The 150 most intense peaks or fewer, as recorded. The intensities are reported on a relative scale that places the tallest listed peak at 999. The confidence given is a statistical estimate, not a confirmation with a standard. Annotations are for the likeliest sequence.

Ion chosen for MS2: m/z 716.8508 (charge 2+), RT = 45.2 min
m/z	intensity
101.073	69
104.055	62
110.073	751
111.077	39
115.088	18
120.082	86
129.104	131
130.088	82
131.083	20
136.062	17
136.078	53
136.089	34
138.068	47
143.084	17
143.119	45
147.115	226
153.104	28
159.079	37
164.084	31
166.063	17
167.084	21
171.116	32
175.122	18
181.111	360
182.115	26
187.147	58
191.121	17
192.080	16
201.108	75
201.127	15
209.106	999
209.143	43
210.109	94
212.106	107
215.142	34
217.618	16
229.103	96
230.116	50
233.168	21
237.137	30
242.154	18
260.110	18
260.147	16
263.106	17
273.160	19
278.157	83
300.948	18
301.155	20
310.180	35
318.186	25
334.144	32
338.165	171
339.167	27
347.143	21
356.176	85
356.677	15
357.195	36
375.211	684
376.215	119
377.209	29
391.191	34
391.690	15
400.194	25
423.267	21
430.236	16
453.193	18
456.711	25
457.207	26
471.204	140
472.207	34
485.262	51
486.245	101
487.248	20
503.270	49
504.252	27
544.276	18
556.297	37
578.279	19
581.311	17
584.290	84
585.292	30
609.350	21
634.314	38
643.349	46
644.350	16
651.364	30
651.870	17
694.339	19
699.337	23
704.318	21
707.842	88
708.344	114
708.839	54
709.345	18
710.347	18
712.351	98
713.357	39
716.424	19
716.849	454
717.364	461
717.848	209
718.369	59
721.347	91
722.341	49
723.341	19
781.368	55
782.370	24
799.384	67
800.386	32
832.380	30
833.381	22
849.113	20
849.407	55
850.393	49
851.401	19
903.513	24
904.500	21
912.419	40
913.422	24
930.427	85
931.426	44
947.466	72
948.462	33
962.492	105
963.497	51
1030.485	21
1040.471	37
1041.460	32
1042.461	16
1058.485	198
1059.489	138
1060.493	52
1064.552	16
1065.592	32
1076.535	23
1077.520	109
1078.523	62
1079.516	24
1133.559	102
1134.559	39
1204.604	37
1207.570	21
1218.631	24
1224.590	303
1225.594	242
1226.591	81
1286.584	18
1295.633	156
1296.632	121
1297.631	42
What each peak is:
- 209.106: b2
- 110.073: imm H
- 375.211: y3
- 716.849: parent++
- 181.111: a2
- 1224.590: y10
- 1225.594: y10 isotope
- 147.115: y1
- 1058.485: b9
- 338.165: b3-H2O
- 1295.633: y11
- 471.204: b4
- 1059.489: b9 isotope
- 129.104: y1-H2O
- 1296.632: y11 isotope
- 376.215: y3 isotope
- 708.344: parent-H2O++ isotope
- 1077.520: y9
- 962.492: y8
- 486.245: y4-NH3
- 712.351: b6
- 229.103: int(PM)
- 210.109: b2 isotope
- 721.347: y6
- 707.842: parent-H2O++
- 120.082: imm F
- 356.176: b3
- 930.427: b8
- 584.290: b5
- 278.157: y2
- 130.088: y1-NH3
- 1226.591: y10 2nd isotope
- 201.108: int(PM-CO)
- 101.073: imm Q
- 799.384: b7
- 1078.523: y9 isotope
- 104.055: imm M
- 781.368: b7-H2O
- 849.407: y7
- 708.839: parent-H2O++ 2nd isotope
- 1060.493: b9 2nd isotope
- 963.497: y8 isotope
- 485.262: y4-H2O
- 503.270: y4
- 931.426: b8 isotope
- 1297.631: y11 2nd isotope
- 912.419: b8-H2O
- 111.077: imm H isotope
- 713.357: b6 isotope
- 634.314: y5
- 556.297: a5
- 1040.471: b9-H2O
- 391.191: b7-H2O++
- 472.207: b4 isotope
- 334.144: int(AFD)
- 800.386: b7 isotope
- 1041.460: b9-NH3
- 585.292: b5 isotope
- 832.380: y7-NH3
- 504.252: int(FDLQ)
- 339.167: b3-H2O isotope
- 457.207: b8-NH3++
- 182.115: a2 isotope
- 400.194: b7++
- 456.711: b8-H2O++
- 782.370: b7-H2O isotope
- 913.422: b8-H2O isotope
- 833.381: y7-NH3 isotope
- 704.318: y6-NH3
- 1030.485: a9
- 347.143: int(QSM)
- 1207.570: y10-NH3
- 487.248: y4-NH3 isotope
- 694.339: b6-H2O
- 578.279: b10++
- 453.193: b4-H2O
- 242.154: int(LQ)
- 1286.584: b11
- 709.345: parent-H2O++ 3rd isotope
- 260.110: int(MQ)
- 263.106: int(FD)
- 260.147: y2-H2O
- 1042.461: b9-NH3 isotope
- 391.690: b7-H2O++ isotope
Candidate peptides:
#1 HAFDLQSMQPMK (confident, 99%)
Modified residues: none; Precursor mass error: +16.2 ppm; Intensity explained: 76%; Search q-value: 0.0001

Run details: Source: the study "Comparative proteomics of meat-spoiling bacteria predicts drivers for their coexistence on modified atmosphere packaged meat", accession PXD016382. Conditions of this sample: material: bacterial cells; medium: meat simulation medium; time: exponential growth phase. Protease for the digest: trypsin. Measured on Q Exactive HF-X (HCD).